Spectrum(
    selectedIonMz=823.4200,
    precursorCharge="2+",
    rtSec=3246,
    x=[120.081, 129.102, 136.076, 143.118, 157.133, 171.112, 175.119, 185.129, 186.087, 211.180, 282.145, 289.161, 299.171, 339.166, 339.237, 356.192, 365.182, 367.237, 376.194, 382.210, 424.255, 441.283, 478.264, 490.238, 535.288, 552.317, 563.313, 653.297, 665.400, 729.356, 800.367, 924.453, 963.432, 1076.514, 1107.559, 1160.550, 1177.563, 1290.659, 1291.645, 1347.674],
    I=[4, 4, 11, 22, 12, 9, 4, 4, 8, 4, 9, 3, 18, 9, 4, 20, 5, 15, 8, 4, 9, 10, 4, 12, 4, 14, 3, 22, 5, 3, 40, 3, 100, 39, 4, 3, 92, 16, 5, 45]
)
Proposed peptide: GLQGLTIYFYNSNR
Assignment confidence: very strong, 99%
Runners-up: n/a
Modified residues: none
Calculated mass: 1644.8260 Da
Backbone bonds with an ion: 12 of 13
From protein: Signal-transducing adaptor protein 2 (STAP2, Q9UGK3)
Location: 42-55
Taxon: Homo sapiens
Measured neutral mass: 1644.825 Da
Order not fixed by the main ion series: G1-L2
Annotated peaks: y7 = 963.432, y9 = 1177.563, y11 = 1347.674, y6 = 800.367, y8 = 1076.514, a2 = 143.118, y5 = 653.297, b4 = 356.192, b3 = 299.171, y10 = 1290.659, b6-18 = 552.317, y4 = 490.238, immonium Y = 136.076, b4-17 = 339.166, b3-17 = 282.145, b2 = 171.112, y3 = 376.194, QG internal = 186.087, b7-18 = 665.400, y1 = 175.119, immonium F = 120.081, y2 = 289.161, y12-18^2 = 729.356, y9-17 = 1160.550

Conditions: The analysed material came from Homo sapiens. Note that fragmentation was by HCD.